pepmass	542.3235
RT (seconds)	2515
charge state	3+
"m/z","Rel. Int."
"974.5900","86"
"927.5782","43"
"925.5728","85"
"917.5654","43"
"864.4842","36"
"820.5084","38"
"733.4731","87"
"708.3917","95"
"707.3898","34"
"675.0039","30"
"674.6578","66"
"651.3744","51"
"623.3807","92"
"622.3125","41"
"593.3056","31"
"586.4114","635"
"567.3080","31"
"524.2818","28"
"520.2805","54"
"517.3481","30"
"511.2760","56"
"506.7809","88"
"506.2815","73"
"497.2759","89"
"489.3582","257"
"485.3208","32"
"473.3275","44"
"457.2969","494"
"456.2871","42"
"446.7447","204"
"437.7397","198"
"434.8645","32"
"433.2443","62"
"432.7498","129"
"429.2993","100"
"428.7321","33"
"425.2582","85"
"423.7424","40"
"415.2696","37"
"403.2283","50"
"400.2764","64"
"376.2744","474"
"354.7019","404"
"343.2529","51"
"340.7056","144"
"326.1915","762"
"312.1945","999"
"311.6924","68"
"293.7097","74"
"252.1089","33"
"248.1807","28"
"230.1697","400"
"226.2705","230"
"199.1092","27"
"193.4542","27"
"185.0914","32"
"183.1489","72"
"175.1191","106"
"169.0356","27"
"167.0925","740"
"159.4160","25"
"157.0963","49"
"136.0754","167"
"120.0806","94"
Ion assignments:
120.0806	imm F
157.0963	int(PS-CO)
185.0914	int(PS)
230.1697	cleaved tag
252.1089	int(GH(+57.02))
293.7097	y3 2+
326.1915	b4 2+
343.2529	b1
354.7019	b5 2+
376.2744	y1
400.2764	b2
403.2283	b6 2+
429.2993	a3
437.7397	b7-H2O 2+
446.7447	b7 2+
457.2969	b3
489.3582	y2
511.2760	b8-H2O 2+
520.2805	b8 2+
586.4114	y3
623.3807	a4
651.3744	b4
708.3917	b5
733.4731	y4
820.5084	y5
917.5654	y6
974.5900	y7
ID: (+229.16)-LGGH(+57.02)GPSFPLK(+229.16)
Confidence: probable
Monoisotopic mass: 1623.9503 Da; Precursor neutral mass: 1623.949 Da; Residues whose order the peaks leave open: none

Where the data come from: The sample under study is from Homo sapiens. Conditions of this sample: strain: SaOS-2; material: osteosarcoma cells; tmt mix: MST4 overexpression and empty vector control, three replicates each. Cleaved with trypsin. The instrument was Orbitrap Fusion, and the fragmentation method was HCD.